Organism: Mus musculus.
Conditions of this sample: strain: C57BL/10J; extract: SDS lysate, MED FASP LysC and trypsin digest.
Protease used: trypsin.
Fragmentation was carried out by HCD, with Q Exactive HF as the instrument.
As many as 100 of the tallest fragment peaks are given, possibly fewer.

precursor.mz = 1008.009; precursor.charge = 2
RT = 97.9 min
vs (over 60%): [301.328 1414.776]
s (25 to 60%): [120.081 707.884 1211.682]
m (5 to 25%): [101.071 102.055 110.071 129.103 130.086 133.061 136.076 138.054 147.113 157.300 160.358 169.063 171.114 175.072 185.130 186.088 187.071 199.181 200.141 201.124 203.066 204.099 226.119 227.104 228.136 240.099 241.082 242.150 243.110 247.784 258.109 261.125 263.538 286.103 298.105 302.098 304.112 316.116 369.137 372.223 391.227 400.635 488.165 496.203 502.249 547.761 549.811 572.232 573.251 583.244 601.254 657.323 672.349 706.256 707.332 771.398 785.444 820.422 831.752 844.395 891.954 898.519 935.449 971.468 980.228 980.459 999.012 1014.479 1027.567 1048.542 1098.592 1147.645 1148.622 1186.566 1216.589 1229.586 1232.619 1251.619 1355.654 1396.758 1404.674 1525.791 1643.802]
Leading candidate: GDEEGIPAVVIDMSGLREK
Match confidence: fairly confident
Mods: none | Molecular formula: C85H143N23O31S | Calculated monoisotopic mass: 2014.0041 Da | Matched intensity: 28% | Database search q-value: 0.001 | From protein: Plastin-2 (Lcp1, Q61233) | Observed mass: 2014.003 Da | Order taken from the database: G1-E3, E4-G5, P7-V10, M13-E18
Fragment ions:
102.055 → immonium E
129.103 → y1-H2O
130.086 → y1-NH3
147.113 → y1
298.105 → internal EEG-H2O
302.098 → b3
316.116 → internal EEG
488.165 → b5
573.251 → a6
583.244 → b6-H2O
601.254 → b6
707.884 → y13^2
820.422 → y7
935.449 → y8
999.012 → parent-H2O^2
1048.542 → y9
1396.758 → y13-H2O
1414.776 → y13